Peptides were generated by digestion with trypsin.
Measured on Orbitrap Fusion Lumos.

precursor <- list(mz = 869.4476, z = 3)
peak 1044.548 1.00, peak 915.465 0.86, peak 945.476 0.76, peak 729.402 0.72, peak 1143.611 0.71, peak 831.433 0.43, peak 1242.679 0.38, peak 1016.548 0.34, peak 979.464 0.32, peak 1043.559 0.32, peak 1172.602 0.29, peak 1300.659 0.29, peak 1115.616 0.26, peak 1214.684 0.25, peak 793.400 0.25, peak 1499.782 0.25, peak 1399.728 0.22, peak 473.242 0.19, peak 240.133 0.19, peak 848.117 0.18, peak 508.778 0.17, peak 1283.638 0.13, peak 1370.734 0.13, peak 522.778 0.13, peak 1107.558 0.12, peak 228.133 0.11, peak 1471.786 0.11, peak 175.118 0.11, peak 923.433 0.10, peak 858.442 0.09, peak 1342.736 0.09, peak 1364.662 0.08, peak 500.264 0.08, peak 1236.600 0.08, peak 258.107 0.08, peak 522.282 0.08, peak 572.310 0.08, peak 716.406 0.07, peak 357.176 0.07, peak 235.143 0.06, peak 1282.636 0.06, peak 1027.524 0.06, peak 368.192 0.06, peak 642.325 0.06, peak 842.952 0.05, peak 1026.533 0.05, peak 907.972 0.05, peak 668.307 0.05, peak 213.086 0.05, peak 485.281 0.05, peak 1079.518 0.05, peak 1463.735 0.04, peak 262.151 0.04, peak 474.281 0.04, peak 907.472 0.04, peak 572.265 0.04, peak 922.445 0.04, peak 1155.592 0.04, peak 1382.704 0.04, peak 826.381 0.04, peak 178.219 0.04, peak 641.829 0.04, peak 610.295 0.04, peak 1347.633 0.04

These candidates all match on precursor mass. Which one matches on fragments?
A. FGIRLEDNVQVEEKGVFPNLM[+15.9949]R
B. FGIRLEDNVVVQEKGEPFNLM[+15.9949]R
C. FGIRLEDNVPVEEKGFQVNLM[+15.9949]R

Candidate B. Ion matches (b and y): 11 for A, 22 for B and 8 for C.

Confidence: confident, 99%
Fragment matches:
mz,ion
175.12,y1
793.40,y6
922.45,y7
979.46,y8
1107.56,y9
1236.60,y10
1364.66,y11
1463.74,y12
474.28,b4
716.41,b6
831.43,b7
945.48,b8
473.24,b8 2+
1044.55,b9
522.78,b9 2+
1143.61,b10
572.31,b10 2+
1242.68,b11
1370.73,b12
1499.78,b13
842.95,b15 2+
907.47,b16 2+
485.28,y4-CH4SO
729.40,y6-CH4SO
858.44,y7-CH4SO
915.47,y8-CH4SO
1043.56,y9-CH4SO
1172.60,y10-CH4SO
610.30,y10-NH3 2+
1300.66,y11-CH4SO
1347.63,y11-NH3
1399.73,y12-CH4SO
1026.53,b9-H2O
1027.52,b9-NH3
1016.55,a9
1115.62,a10
1214.68,a11
1342.74,a12
1471.79,a13
848.12,p-CH4SO 3+
228.13,int VQ
258.11,int QE
357.18,int VQE
907.97,b16 2+ 13C